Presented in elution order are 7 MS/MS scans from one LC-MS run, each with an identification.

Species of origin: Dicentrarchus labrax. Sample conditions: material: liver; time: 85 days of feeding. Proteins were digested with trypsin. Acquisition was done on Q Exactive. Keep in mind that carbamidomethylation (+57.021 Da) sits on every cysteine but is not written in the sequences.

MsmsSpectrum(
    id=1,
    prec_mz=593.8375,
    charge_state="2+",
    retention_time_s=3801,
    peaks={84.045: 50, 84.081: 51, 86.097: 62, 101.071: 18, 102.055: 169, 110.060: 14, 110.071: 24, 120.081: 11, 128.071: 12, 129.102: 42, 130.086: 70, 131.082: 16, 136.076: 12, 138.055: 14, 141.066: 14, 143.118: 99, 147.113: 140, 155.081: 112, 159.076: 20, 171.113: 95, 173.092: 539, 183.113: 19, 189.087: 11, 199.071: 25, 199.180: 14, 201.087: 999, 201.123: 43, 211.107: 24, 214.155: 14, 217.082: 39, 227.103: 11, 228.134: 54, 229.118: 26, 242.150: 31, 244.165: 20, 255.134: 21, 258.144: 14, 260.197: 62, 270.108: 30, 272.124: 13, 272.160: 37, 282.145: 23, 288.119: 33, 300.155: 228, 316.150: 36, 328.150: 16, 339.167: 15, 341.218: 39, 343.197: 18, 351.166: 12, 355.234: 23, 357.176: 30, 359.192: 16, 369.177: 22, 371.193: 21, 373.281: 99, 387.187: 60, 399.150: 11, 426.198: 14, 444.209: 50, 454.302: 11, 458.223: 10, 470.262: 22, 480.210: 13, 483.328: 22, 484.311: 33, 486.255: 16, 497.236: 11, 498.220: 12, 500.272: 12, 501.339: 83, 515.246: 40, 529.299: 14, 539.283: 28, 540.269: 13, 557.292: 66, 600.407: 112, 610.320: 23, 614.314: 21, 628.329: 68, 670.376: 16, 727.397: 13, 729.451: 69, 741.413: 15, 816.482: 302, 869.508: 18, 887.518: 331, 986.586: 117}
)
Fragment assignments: 147.113: y1; 260.197: y2; 373.281: y3; 501.339: y4; 600.407: y5; 729.451: y6; 816.482: y7; 887.518: y8; 986.586: y9; 201.087: b2; 300.155: b3; 371.193: b4; 458.223: b5; 129.102: y1-18; 130.086: y1-17; 483.328: y4-18; 484.311: y4-17; 869.508: y8-18; 282.145: b3-18; 173.092: a2; 272.160: a3; 343.197: a4; 131.082: internal AS-28; 141.066: internal AS-18; 143.118: internal VA-28; 159.076: internal AS; 171.113: internal VA; 189.087: internal SE-28; 199.071: internal SE-18; 201.123: internal EV-28; 211.107: internal EV-18; 214.155: internal QL-28; 217.082: internal SE; 228.134: internal VQ; 229.118: internal EV; 242.150: internal QL; 258.144: internal VAS; 270.108: internal ASE-18; 288.119: internal ASE; 316.150: internal SEV; 339.167: internal EVQ-18; 341.218: internal VQL; 355.234: internal QLI; 357.176: internal EVQ; 387.187: internal EVAS; 444.209: internal SEVQ; 454.302: internal VQLI; 470.262: internal EVQL; 84.045: imm(E-18); 84.081: imm(K-17); 86.097: imm(L/I); 101.071: imm(Q); 102.055: imm(E)
Peptide: AEVASEVQLIK
Chance of being right: 99%
Precursor mass error: -0.0 ppm
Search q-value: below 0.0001
Stretches of unproven order: A1-E2

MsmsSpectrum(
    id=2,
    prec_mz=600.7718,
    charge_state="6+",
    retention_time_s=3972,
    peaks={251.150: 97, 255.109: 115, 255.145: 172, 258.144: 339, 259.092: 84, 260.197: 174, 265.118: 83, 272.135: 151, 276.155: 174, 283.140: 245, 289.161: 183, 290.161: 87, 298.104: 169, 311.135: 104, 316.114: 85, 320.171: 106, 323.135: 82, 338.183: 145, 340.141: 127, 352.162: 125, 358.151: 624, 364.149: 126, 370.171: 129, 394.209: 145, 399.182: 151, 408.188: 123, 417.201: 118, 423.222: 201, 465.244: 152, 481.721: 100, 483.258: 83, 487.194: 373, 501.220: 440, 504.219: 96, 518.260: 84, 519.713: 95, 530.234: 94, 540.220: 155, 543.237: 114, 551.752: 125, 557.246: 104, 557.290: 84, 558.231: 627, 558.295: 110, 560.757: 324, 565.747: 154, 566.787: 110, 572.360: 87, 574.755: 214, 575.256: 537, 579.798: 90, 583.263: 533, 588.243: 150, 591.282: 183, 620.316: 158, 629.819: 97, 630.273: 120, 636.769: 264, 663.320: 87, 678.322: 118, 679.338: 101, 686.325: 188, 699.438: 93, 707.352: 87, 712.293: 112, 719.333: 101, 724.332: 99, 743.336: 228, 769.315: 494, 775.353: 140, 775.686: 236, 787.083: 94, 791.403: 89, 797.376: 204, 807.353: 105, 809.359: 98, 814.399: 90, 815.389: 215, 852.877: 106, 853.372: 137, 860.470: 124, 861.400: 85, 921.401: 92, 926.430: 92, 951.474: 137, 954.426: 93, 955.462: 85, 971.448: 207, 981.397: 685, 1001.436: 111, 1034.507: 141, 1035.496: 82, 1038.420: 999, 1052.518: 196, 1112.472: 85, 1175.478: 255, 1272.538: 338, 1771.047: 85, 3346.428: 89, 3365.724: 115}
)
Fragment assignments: 276.155: y2; 423.222: y3; 712.293: y5; 769.315: y6; 981.397: y8; 1038.420: y9; 519.713: y9(2+); 1175.478: y10; 588.243: y10(2+); 1272.538: y11; 636.769: y11(2+); 809.359: y14(2+); 852.877: y15(2+); 921.401: y16(2+); 775.353: y22(3+); 358.151: b3; 487.194: b4; 558.231: b5; 686.325: b6; 408.188: b7(2+); 1001.436: b9; 501.220: b9(2+); 574.755: b10(2+); 258.144: y2-18; 340.141: b3-18; 540.220: b5-18; 399.182: b7-18(2+); 565.747: b10-18(2+); 630.273: b11-17(2+); 530.234: a5; 251.150: internal LH; 259.092: internal EE; 283.140: internal QPG; 298.104: internal EEG-18; 316.114: internal EEG; 320.171: internal SLH-18; 338.183: internal SLH; 364.149: internal YEA; 370.171: internal PGGAS; 483.258: internal PGGASL; 504.219: internal PHGPD; 775.686: y22(3+) iso1; 853.372: y15(2+) iso1
Peptide: GHYEAKEEGFQPGGASLHSIMTPHGPDGECFEK
Chance of being right: 99%
Precursor mass error: -0.3 ppm
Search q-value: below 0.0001
Stretches of unproven order: G1-Y3, E8-G9, P12-L17, I20-T22, P26-D27, E29-C30, E32-K33

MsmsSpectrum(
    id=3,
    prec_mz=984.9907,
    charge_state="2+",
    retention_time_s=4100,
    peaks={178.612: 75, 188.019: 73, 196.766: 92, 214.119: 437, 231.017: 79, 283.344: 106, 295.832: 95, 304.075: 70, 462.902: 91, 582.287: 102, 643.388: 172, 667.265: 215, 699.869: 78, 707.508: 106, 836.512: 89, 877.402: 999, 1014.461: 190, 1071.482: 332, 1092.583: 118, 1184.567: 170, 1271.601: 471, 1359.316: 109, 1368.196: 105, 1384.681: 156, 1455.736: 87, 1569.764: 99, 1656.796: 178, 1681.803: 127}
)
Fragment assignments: 667.265: y6; 877.402: y8; 1014.461: y9; 1071.482: y10; 1184.567: y11; 1271.601: y12; 1384.681: y13; 1569.764: y16; 1656.796: y17; 214.119: b2; 1092.583: b12
Peptide: VNVSGGAISLGHPIGMSGCR
Chance of being right: 99%
Precursor mass error: -0.1 ppm
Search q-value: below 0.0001
Stretches of unproven order: V1-N2, G5-A7, P13-I14, G15-R20

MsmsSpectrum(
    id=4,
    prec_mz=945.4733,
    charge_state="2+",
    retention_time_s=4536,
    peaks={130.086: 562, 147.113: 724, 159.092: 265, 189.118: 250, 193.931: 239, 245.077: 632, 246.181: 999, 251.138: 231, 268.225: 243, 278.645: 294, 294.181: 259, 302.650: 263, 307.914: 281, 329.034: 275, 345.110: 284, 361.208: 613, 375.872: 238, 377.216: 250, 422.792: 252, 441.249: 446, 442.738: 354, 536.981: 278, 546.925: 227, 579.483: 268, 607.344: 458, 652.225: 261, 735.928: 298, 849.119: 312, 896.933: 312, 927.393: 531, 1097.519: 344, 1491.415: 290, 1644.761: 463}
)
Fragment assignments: 147.113: y1; 246.181: y2; 361.208: y3; 607.344: y5; 1097.519: b11; 1644.761: b15; 130.086: y1-17; 159.092: imm(W)
Peptide: VKDGPNGQEATWFVDVK
Chance of being right: 90%
Precursor mass error: +0.1 ppm
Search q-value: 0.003
Stretches of unproven order: V1-T11, F13-V14

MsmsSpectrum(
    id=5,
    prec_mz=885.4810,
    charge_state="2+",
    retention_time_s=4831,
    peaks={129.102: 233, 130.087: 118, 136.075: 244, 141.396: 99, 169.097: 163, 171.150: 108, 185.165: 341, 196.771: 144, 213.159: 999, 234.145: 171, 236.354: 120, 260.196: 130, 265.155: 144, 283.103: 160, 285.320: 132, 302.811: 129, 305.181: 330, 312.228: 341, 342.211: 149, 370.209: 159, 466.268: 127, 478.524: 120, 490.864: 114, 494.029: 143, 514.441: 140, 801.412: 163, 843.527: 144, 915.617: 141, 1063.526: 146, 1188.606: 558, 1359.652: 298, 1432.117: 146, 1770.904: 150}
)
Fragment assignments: 234.145: y2; 305.181: y3; 1188.606: y11; 213.159: b2; 312.228: b3; 129.102: y1-18; 130.087: y1-17; 185.165: a2; 169.097: internal PA; 370.209: internal VVGN
Peptide: VLVVGNPANTNCLIASK
Chance of being right: 90%
Precursor mass error: -1.8 ppm
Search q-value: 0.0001
Stretches of unproven order: V1-L2, V4-N6, P7-I14, S16-K17

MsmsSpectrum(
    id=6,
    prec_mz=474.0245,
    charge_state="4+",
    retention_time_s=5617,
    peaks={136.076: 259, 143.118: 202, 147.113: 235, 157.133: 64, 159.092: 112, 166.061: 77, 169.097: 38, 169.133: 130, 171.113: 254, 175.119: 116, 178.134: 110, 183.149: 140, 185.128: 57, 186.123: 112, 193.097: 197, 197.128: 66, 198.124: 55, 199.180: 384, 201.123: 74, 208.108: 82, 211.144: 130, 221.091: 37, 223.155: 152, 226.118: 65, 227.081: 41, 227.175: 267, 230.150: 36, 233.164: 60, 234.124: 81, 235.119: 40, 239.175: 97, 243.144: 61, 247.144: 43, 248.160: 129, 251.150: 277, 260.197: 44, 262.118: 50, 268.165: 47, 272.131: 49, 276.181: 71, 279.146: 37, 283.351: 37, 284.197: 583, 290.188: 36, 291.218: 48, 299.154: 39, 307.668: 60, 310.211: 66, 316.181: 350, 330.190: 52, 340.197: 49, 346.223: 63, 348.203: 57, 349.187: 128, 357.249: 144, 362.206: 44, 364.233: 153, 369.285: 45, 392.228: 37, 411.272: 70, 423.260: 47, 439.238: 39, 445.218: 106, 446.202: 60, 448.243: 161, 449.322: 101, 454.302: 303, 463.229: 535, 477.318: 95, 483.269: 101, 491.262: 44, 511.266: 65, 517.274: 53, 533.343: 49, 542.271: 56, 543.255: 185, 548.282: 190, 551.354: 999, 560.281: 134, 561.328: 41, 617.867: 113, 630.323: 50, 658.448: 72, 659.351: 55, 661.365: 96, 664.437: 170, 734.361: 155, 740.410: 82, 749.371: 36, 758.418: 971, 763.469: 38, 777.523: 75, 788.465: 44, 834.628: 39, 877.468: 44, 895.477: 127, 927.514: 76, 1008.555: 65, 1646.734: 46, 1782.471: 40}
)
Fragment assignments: 147.113: y1; 248.160: y2; 491.262: y4; 548.282: y5; 661.365: y6; 758.418: y7; 895.477: y8; 448.243: y8(2+); 1008.555: y9; 561.328: y10(2+); 617.867: y11(2+); 221.091: b2; 349.187: b3; 463.229: b4; 560.281: b5; 659.351: b6; 230.150: y2-18; 740.410: y7-18; 877.468: y8-18; 439.238: y8-18(2+); 445.218: b4-18; 446.202: b4-17; 542.271: b5-18; 543.255: b5-17; 272.131: b5-17(2+); 193.097: a2; 268.165: internal PLG; 310.211: internal PVL; 340.197: internal KNP; 348.203: internal LHP; 364.233: internal LLH; 477.318: internal LLLH; 511.266: internal PLGGW; 136.076: imm(Y); 159.092: imm(W)
Peptide: GYKNPVLLLHPLGGWTK
Chance of being right: 99%
Precursor mass error: +0.9 ppm
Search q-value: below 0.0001
Stretches of unproven order: G1-Y2, G14-W15

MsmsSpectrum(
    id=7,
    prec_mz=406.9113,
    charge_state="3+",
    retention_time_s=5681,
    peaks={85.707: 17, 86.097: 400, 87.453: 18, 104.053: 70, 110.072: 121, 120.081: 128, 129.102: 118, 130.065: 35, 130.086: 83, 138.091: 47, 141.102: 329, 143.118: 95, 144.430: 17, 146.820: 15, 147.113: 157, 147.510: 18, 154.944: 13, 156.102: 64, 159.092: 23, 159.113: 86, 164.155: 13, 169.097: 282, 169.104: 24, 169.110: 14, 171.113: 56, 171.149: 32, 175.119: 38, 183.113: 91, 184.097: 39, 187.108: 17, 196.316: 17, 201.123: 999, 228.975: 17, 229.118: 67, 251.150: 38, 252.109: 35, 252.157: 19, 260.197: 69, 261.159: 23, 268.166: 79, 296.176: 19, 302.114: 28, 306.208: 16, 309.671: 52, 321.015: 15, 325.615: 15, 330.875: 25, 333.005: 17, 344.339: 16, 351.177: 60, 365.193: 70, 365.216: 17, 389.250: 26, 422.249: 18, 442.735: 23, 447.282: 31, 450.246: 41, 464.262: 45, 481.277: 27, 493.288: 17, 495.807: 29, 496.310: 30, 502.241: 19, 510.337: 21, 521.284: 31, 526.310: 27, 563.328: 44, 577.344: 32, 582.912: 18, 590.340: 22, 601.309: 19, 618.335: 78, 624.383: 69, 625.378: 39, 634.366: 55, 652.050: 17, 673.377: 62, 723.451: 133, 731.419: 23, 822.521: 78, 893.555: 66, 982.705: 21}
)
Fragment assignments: 147.113: y1; 260.197: y2; 510.337: y4; 624.383: y5; 723.451: y6; 822.521: y7; 893.555: y8; 447.282: y8(2+); 495.807: y9(2+); 330.875: y9(3+); 229.118: b2; 129.102: y1-18; 130.086: y1-17; 201.123: a2; 141.102: internal PA-28; 143.118: internal AV-28; 169.097: internal PA; 171.113: internal AV; 251.150: internal HI; 252.109: internal NH; 268.166: internal PAV; 351.177: internal VNH; 365.193: internal NHI; 450.246: internal VVNH; 464.262: internal VNHI; 481.277: internal PAVVN; 618.335: internal PAVVNH; 86.097: imm(L/I); 110.072: imm(H); 496.310: y9(2+) iso1
Peptide: DLPAVVNHILK
Chance of being right: 99%
Precursor mass error: -0.9 ppm
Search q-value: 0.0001
Stretches of unproven order: D1-L2, H8-I9